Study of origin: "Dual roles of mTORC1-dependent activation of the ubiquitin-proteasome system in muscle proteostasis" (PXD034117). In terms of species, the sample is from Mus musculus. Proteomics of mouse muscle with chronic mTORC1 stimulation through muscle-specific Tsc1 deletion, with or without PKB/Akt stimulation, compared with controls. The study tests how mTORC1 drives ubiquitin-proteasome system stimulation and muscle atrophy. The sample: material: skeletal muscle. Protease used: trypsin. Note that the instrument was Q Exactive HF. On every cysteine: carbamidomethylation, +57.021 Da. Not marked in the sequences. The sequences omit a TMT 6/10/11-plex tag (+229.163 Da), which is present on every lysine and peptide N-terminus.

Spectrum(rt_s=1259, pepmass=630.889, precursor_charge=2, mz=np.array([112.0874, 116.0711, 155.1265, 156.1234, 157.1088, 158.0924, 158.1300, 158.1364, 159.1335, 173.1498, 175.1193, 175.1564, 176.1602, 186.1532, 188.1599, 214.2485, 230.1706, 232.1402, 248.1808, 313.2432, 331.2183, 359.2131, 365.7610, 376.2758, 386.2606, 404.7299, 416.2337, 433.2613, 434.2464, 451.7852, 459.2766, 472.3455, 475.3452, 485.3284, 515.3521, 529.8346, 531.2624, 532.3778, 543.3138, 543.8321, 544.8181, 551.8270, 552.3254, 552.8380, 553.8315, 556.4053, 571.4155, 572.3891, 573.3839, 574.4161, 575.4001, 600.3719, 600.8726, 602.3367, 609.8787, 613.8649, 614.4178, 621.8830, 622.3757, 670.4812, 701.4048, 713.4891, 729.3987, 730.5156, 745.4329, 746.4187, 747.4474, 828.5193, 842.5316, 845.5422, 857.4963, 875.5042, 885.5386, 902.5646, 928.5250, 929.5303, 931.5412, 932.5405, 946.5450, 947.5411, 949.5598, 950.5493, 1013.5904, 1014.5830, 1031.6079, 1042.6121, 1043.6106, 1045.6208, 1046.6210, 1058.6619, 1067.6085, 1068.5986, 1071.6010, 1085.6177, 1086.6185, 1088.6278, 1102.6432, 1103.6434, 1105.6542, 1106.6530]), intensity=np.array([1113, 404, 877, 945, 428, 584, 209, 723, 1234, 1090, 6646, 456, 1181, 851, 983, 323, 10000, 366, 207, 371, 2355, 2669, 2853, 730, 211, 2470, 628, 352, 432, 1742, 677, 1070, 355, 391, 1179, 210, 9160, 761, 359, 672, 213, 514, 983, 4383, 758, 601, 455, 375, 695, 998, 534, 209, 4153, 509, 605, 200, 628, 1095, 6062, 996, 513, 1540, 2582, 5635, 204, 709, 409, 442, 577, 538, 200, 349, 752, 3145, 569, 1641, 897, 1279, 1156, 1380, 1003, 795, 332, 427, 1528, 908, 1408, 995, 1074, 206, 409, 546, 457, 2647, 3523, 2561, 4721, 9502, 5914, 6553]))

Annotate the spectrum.
112.0874 → Imm-R-NH3
157.1088 → y1-H2O
158.0924 → y1-NH3
175.1193 → y1
230.1706 → tag ion
331.2183 → a1
359.2131 → b1
365.7610 → y4²⁺
416.2337 → b2
451.7852 → y6²⁺
515.3521 → y2-NH3
531.2624 → b3
532.3778 → y2
543.8321 → b6²⁺
556.4053 → int(VVK)
614.4178 → y3-NH3
621.8830 → p-H2O²⁺
622.3757 → p-NH3²⁺
701.4048 → a5
713.4891 → y4-NH3
729.3987 → b5
730.5156 → y4
828.5193 → y5-NH3
845.5422 → y5
885.5386 → y6-NH3
902.5646 → y6

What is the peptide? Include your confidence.
EGDVVKR
Conf.: probable, 95%

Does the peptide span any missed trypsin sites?
1, after K6.

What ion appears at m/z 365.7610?
The ion y4²⁺ accounts for m/z 365.7610: the last 4 residues (VVKR), charge 2+.